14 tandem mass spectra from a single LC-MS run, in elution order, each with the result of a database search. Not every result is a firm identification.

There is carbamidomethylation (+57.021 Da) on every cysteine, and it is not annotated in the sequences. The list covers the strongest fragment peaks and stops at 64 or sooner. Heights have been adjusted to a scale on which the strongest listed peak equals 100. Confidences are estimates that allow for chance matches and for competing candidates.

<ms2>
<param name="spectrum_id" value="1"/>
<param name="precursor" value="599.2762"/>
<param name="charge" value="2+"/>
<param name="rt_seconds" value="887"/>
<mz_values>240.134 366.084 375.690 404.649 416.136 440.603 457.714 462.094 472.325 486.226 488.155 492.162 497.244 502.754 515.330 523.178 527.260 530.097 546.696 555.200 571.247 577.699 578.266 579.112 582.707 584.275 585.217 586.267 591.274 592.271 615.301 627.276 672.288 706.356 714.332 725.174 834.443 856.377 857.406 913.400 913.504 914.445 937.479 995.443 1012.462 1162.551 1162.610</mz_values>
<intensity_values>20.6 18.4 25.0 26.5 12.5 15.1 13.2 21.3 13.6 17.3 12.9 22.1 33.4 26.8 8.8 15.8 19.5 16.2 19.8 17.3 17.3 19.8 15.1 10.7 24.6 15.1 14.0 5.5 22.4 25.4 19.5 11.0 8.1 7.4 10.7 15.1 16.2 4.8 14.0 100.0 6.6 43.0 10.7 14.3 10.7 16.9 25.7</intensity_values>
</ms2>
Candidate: GQVGGSEGTSYR, very likely
Mods: none
Precursor error: -3.6 ppm
Protein match: TonB-dependent outer membrane receptor (CCNA_01034, A0A0H3C8G9)
Assigned peaks: 486.226 (b6) | 672.288 (b8) | 856.377 (y8) | 913.400 (y9) | 995.443 (y10-NH3) | 1012.462 (y10)

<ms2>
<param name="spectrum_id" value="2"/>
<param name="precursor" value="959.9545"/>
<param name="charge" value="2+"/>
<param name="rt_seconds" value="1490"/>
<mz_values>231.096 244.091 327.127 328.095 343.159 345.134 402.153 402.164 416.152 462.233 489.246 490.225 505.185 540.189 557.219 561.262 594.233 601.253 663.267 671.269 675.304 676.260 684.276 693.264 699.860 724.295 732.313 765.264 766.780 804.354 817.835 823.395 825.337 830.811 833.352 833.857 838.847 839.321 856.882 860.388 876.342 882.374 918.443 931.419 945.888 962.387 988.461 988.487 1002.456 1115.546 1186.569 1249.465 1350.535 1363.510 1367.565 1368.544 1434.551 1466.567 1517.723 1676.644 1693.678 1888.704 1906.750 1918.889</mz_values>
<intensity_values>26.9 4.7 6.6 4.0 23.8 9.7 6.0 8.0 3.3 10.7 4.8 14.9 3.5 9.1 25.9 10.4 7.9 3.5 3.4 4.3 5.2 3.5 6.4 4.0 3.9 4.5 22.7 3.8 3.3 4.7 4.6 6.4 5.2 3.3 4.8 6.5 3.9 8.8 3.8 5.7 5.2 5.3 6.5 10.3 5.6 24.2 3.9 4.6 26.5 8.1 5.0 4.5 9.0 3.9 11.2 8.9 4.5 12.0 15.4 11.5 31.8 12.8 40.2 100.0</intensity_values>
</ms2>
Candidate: SADQPYAAIAAQQDGQER, very likely
Mods: none
Precursor error: +6.6 ppm
Protein match: LptE superfamily protein (CCNA_03866, A0A0H3CG81)
Assigned peaks: 402.164 (b4) | 489.246 (y4) | 732.313 (y6) | 804.354 (b8) | 823.395 (y15 2+) | 860.388 (y7) | 931.419 (y8) | 988.461 (b10) | 1002.456 (y9) | 1115.546 (y10) | 1186.569 (y11) | 1517.723 (y14) | 1918.889 (precursor)

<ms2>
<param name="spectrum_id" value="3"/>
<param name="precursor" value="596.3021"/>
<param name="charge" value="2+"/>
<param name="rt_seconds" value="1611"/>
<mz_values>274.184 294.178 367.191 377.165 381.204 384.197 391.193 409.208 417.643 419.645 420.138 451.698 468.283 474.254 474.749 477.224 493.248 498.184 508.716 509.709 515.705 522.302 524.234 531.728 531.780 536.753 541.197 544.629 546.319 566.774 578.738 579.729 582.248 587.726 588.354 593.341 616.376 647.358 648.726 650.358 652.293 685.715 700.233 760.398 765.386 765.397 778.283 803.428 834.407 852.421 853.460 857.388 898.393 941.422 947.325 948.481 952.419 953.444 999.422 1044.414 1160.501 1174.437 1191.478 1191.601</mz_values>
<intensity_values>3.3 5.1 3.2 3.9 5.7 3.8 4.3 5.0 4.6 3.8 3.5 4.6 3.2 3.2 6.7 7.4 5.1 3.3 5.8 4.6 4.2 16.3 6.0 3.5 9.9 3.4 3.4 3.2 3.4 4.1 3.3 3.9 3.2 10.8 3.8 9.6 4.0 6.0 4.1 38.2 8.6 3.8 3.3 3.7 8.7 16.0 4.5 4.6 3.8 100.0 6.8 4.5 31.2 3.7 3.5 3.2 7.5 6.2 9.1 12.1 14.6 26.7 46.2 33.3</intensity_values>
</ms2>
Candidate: EPISDGATFVR, near certain
Mods: none
Precursor error: -2.9 ppm
Protein match: TonB-dependent outer membrane receptor (CCNA_01149, A0A0H3C8R7)
Assigned peaks: 274.184 (y2) | 409.208 (b4-H2O) | 474.254 (y9-H2O 2+) | 522.302 (y4) | 524.234 (b5-H2O) | 531.780 (y10 2+) | 593.341 (y5) | 650.358 (y6) | 652.293 (b7-H2O) | 765.386 (y7) | 834.407 (y8-H2O) | 852.421 (y8) | 948.481 (y9-NH3) | 1191.601 (precursor)

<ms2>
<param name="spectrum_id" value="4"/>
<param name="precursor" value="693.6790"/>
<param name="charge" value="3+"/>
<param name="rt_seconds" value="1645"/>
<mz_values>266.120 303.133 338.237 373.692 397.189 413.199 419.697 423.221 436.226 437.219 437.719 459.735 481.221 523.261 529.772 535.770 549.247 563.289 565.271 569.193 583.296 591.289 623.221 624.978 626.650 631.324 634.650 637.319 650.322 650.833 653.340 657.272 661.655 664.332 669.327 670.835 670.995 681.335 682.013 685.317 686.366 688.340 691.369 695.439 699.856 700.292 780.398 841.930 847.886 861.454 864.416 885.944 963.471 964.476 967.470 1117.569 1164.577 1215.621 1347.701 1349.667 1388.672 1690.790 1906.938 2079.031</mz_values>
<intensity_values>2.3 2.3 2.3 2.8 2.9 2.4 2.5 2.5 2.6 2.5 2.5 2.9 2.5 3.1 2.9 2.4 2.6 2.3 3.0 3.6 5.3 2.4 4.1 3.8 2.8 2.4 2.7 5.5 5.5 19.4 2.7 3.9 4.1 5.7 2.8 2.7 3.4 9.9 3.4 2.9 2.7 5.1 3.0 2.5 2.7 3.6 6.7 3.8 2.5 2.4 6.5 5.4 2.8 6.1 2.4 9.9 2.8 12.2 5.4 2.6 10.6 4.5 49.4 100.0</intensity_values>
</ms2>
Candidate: ATHSGQVVHQAVSAMGEIEK, very likely
Mods: none
Precursor error: -3.0 ppm
Protein match: Chemoreceptor McpA (mcpA, Q00986)
Assigned peaks: 397.189 (b4) | 523.261 (b10 2+) | 650.322 (y12 2+) | 653.340 (a7) | 681.335 (b7) | 688.340 (y6-H2O) | 699.856 (y13 2+) | 780.398 (b8) | 841.930 (y16 2+) | 864.416 (y8) | 963.471 (y9) | 1215.621 (b12) | 1690.790 (b17) | 1906.938 (y18) | 2079.031 (precursor)

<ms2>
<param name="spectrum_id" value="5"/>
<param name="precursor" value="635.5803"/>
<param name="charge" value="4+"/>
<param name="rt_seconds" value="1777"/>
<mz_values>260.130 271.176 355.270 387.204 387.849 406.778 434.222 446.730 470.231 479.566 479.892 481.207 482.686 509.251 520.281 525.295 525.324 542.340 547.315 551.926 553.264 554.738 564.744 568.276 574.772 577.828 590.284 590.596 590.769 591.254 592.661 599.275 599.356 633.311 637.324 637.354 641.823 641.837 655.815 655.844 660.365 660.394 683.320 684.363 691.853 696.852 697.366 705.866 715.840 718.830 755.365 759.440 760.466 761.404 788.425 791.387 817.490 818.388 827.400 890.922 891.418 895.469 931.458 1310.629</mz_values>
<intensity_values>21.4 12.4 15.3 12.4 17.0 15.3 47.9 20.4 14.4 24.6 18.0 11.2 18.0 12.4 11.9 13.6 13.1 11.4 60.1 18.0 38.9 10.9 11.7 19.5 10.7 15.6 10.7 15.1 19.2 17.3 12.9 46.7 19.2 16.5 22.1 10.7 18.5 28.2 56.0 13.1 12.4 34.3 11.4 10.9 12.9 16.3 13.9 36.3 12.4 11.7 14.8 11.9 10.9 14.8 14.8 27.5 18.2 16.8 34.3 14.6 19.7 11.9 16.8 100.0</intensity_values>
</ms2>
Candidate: VNHVHHAGNSSGIVDGAAGVLIGTKE, very likely
Mods: none
Precursor error: -0.7 ppm
Protein match: 3-ketoacyl-CoA thiolase (CCNA_00075, A0A0H3C565)
Assigned peaks: 434.222 (y4) | 547.315 (y5) | 590.284 (b12-H2O 2+) | 590.769 (b12-NH3 2+) | 599.275 (b12 2+) | 655.815 (b13 2+) | 660.394 (y6) | 696.852 (b14-NH3 2+) | 697.366 (y22 3+) | 791.387 (b16 2+) | 818.388 (b17-NH3 2+) | 890.922 (b19 2+) | 891.418 (b19 2+ iso1) | 931.458 (b20-H2O 2+) | 1310.629 (b13)

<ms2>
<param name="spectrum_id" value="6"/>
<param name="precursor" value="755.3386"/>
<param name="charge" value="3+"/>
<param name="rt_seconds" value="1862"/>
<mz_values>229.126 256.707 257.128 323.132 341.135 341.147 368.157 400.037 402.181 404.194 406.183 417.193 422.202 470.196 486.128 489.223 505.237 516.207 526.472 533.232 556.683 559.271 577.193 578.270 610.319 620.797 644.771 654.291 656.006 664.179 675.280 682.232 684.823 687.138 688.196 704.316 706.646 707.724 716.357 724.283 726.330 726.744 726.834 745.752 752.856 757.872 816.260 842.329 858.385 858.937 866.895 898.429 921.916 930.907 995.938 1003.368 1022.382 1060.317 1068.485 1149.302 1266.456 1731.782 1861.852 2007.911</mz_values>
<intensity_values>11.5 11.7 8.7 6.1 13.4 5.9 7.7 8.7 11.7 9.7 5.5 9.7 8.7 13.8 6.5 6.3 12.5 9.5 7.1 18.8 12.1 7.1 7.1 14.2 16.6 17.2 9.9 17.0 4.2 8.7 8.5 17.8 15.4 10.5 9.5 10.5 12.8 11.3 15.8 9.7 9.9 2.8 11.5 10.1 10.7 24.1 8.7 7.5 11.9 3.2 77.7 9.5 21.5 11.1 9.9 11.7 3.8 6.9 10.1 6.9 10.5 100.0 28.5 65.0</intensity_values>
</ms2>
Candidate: AGQFEPEVEEEEEDFRAPR, likely
Assigned peaks: 229.126 (a3) | 257.128 (b3) | 404.194 (b4) | 505.237 (a5) | 516.207 (b5-NH3) | 533.232 (b5) | 858.385 (b8) | 921.916 (y15-H2O 2+) | 930.907 (y15 2+) | 995.938 (y16-NH3 2+) | 1068.485 (y17 2+) | 1731.782 (y14) | 2007.911 (y16)

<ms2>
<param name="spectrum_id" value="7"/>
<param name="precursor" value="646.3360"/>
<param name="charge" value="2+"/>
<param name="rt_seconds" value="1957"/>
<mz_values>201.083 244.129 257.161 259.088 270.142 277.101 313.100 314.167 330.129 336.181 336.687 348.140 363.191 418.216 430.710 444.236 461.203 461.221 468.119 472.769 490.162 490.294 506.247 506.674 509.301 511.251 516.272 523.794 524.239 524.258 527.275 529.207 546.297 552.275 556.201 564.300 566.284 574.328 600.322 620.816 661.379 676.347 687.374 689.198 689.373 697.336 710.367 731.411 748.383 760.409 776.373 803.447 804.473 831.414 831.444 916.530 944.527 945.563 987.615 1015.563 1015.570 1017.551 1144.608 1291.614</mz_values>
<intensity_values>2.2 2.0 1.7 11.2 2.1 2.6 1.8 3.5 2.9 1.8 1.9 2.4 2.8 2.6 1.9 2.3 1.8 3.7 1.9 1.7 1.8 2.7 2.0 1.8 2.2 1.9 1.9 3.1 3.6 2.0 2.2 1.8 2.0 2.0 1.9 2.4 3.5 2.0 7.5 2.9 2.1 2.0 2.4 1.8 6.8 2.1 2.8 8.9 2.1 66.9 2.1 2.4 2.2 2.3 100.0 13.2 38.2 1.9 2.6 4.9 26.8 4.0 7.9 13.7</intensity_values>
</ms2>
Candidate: RFNVTAAALAEE, near certain
Mods: none
Precursor error: +0.5 ppm
Protein match: Cell division protein DipM (dipM, A0A0H3C9Q9)
Assigned peaks: 244.129 (internal TAA) | 259.088 (y2-H2O) | 277.101 (y2) | 314.167 (internal LAE) | 330.129 (y3-H2O) | 336.181 (b6-H2O 2+) | 348.140 (y3) | 418.216 (b3) | 461.221 (y4) | 472.769 (b9 2+) | 564.300 (b11-NH3 2+) | 600.322 (b5-H2O) | 661.379 (a6) | 689.373 (b6) | 760.409 (b7) | 803.447 (a8) | 831.444 (b8) | 916.530 (a9) | 944.527 (b9) | 1015.570 (b10) | 1144.608 (b11)

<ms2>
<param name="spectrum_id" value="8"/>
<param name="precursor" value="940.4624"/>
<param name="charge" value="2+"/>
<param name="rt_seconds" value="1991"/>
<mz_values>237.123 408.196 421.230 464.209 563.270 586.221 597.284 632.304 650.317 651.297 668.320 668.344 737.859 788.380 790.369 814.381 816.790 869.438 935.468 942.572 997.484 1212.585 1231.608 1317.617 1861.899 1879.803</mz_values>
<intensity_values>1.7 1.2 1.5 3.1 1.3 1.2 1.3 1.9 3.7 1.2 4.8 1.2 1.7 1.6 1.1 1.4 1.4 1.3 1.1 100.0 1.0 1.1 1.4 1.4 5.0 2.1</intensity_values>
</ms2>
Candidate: AAYTGVSYAQTVATAYDK, very likely
Mods: none
Precursor error: +5.5 ppm
Protein match: S-layer protein (rsaA, P35828)
Assigned peaks: 464.209 (b5) | 563.270 (b6) | 597.284 (y5) | 632.304 (b7-H2O) | 650.317 (b7) | 651.297 (y6-NH3) | 668.320 (y6) | 1212.585 (b12) | 1317.617 (y12)

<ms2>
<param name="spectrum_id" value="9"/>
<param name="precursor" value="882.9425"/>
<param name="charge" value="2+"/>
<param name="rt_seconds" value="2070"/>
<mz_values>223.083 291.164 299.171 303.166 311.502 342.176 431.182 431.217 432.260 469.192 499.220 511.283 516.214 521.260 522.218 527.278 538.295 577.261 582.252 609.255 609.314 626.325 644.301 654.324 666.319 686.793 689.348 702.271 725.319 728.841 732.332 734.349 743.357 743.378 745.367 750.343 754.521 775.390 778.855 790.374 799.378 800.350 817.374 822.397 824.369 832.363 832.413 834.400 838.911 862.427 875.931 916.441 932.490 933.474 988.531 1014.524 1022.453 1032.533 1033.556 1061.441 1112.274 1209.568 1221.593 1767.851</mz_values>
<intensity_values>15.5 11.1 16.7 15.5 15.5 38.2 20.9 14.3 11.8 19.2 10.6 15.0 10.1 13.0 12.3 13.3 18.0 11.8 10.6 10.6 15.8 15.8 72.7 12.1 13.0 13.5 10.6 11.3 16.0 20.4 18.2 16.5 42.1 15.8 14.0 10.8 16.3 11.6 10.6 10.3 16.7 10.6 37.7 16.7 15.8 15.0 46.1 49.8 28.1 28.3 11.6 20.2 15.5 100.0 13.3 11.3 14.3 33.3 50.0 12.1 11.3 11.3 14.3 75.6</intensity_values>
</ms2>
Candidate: LANGSIDYVVSTNQNVA, very likely
Mods: none
Precursor error: +0.8 ppm
Protein match: TonB-dependent receptor (CCNA_02910, A0A0H3CBS1)
Assigned peaks: 299.171 (b3) | 303.166 (y3) | 342.176 (internal QNV) | 431.217 (y4) | 538.295 (b6-H2O) | 817.374 (b8-NH3) | 832.413 (y8) | 834.400 (b8) | 916.441 (b9-NH3) | 933.474 (b9) | 1014.524 (b10-H2O) | 1032.533 (b10) | 1209.568 (y11)

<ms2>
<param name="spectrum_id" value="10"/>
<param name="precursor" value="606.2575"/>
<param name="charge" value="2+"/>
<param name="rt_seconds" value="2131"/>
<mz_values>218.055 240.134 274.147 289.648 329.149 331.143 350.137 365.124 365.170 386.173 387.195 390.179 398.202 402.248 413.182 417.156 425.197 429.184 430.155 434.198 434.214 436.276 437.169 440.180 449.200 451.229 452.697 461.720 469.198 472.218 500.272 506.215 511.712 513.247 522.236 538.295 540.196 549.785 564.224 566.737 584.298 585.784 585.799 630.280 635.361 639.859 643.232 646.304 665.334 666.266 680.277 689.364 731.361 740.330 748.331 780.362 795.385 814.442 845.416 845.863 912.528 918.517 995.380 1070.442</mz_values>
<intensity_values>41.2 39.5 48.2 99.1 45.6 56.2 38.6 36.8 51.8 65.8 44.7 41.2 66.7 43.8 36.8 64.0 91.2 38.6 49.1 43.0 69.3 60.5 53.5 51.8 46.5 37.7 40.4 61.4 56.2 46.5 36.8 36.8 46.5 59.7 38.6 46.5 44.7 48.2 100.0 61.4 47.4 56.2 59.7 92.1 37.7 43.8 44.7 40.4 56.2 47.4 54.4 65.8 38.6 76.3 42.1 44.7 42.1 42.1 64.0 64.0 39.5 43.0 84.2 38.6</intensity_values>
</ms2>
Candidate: AAGEGPFFCGAGA, toss-up
Assigned peaks: 329.149 (b4) | 386.173 (b5) | 630.280 (b7)

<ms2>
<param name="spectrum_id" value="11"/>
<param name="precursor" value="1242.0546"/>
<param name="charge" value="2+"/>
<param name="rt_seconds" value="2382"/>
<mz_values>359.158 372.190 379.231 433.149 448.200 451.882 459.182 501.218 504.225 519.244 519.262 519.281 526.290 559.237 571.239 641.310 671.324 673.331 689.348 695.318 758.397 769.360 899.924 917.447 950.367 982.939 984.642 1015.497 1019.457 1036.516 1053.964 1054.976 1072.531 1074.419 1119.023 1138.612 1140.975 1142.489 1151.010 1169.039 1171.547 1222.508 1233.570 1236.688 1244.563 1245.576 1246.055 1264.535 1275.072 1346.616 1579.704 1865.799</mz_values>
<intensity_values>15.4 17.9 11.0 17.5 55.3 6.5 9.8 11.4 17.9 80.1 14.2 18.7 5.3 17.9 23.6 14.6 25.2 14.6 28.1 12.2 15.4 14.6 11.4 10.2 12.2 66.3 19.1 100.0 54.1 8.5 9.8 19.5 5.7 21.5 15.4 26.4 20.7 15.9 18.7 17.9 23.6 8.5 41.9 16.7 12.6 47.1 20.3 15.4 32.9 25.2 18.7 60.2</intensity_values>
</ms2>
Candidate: AIPCAQAGFVGGGCTMTDAVAAQTE, very likely
Mods: only the fixed ones
Precursor error: +0.8 ppm
Protein match: Uncharacterized protein (CCNA_00398, A0A0H3C6R0)
Assigned peaks: 359.158 (y3-H2O) | 372.190 (internal AAQT) | 448.200 (y4) | 519.244 (y5) | 641.310 (b6) | 671.324 (y7-H2O) | 689.348 (y7) | 695.318 (b7-NH3) | 769.360 (b8) | 1015.497 (b10) | 1072.531 (b11) | 1346.616 (b14) | 1865.799 (b19)

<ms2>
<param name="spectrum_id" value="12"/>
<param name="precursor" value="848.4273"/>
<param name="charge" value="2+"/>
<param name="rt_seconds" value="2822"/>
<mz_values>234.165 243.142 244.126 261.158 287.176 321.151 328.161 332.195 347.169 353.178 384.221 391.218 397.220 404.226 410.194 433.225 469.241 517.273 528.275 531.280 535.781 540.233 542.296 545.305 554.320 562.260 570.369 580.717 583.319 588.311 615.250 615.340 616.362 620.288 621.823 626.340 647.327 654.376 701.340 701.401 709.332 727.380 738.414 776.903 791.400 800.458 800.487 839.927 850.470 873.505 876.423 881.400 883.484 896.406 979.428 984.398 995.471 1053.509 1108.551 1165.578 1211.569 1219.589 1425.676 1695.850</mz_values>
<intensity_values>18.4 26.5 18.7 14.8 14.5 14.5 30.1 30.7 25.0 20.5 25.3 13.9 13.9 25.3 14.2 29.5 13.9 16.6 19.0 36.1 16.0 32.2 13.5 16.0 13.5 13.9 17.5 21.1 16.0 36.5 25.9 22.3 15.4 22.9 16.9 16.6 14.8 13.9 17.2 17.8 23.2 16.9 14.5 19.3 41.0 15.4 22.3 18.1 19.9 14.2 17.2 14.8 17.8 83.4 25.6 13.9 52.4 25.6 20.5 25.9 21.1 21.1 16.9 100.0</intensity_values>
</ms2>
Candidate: FLAAQGLVAWTHGNNP, very likely
Mods: none
Precursor error: -7.6 ppm
Protein match: Small ribosomal subunit protein bS16 (rpsP, B8GVS9)
Assigned peaks: 261.158 (b2) | 328.161 (internal AAQG) | 332.195 (b3) | 384.221 (internal LAAQ) | 588.311 (b6) | 647.327 (y12 2+) | 701.401 (b7) | 800.458 (b8) | 839.927 (precursor-NH3 2+) | 896.406 (y8) | 995.471 (y9) | 1108.551 (y10) | 1165.578 (y11) | 1695.850 (precursor)

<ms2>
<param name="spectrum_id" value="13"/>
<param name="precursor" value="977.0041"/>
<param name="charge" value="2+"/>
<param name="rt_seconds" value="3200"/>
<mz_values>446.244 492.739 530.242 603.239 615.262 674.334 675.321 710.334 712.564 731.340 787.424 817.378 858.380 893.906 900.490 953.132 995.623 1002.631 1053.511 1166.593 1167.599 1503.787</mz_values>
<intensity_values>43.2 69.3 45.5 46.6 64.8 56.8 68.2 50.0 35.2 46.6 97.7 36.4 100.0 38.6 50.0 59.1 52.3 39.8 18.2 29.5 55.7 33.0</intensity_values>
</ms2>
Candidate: GIAEEDLEPVLLIECPR, very likely
Mods: only the fixed ones
Precursor error: +0.6 ppm
Protein match: Protein-export protein SecB (secB, B8GW20)
Assigned peaks: 615.262 (b6) | 674.334 (y5) | 710.334 (b7-H2O) | 787.424 (y6) | 900.490 (y7) | 1053.511 (b10) | 1166.593 (b11) | 1503.787 (b14-H2O)

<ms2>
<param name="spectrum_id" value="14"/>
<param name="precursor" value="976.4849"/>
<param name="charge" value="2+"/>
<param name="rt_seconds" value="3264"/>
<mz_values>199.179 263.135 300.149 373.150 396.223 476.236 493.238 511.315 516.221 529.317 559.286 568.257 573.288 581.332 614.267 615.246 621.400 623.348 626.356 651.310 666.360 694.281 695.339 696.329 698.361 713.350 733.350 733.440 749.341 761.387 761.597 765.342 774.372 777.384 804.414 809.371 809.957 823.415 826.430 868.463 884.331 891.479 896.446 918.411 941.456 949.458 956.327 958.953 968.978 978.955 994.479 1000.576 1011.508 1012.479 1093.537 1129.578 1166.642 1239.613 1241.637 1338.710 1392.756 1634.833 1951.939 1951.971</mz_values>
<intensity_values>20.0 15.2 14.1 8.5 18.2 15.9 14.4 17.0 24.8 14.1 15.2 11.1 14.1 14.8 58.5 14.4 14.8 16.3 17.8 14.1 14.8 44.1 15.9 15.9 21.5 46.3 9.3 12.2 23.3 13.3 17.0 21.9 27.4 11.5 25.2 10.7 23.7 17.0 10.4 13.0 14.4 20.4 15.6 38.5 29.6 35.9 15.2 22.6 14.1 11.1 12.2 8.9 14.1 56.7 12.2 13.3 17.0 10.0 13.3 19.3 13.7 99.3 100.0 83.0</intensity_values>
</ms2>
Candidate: TDTPQAVNLADYRPFPF, likely
Assigned peaks: 263.135 (y2) | 396.223 (internal PQAV) | 614.267 (b6) | 623.348 (internal PQAVNL) | 695.339 (b7-H2O) | 696.329 (b7-NH3) | 713.350 (b7) | 809.371 (b8-H2O) | 826.430 (y6) | 941.456 (y7) | 994.479 (b10-NH3) | 1011.508 (b10) | 1012.479 (y8) | 1239.613 (y10) | 1338.710 (y11) | 1634.833 (y14)

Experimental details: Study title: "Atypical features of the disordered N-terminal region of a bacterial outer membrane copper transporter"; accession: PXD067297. The analysed material came from Caulobacter vibrioides NA1000. Sample details: strain: NA1000; medium: PYE. Proteolytic enzyme: trypsin. Instrument for these spectra: timsTOF Pro.